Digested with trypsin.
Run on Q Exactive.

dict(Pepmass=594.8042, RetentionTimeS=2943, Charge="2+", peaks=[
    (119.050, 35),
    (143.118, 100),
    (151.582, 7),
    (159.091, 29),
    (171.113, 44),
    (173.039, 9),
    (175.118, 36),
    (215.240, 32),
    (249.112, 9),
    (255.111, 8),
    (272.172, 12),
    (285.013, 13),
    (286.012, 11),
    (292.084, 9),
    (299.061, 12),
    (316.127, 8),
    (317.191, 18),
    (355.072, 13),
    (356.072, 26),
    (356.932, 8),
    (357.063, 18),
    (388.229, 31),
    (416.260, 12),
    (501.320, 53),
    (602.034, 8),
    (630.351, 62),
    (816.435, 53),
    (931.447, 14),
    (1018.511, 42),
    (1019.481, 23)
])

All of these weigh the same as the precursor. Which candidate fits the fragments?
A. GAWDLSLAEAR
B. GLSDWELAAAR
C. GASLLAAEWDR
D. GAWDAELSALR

Selected: B, GLSDWELAAAR. Tally of matched b and y ions: 1 for A, 9 for B, 1 for C and 1 for D.

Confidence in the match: 99%
Explained peaks: 175.118 (y1) | 317.191 (y3) | 388.229 (y4) | 501.320 (y5) | 630.351 (y6) | 816.435 (y7) | 931.447 (y8) | 1018.511 (y9) | 171.113 (b2) | 143.118 (a2) | 316.127 (WE internal) | 159.091 (imm. W)